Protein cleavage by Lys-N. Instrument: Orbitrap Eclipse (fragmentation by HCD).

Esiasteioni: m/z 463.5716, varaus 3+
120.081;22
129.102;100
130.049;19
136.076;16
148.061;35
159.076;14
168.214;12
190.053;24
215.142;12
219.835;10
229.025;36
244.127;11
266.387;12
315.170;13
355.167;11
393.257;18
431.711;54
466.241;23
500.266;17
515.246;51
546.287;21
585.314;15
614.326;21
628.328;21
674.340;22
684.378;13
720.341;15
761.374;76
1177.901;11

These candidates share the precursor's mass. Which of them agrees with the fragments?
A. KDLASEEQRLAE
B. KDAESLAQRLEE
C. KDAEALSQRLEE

Result: C, KDAEALSQRLEE. b and y ions with a match: 2 for A, 6 for B and 9 for C.

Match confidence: confident
Fragment annotation: 761.37 is y6, 515.25 is b5, 148.06 is y1, 674.34 is y5, 546.29 is y4, 628.33 is b6, 130.05 is y1-H2O, 500.27 is b9++, 315.17 is b3, 244.13 is b2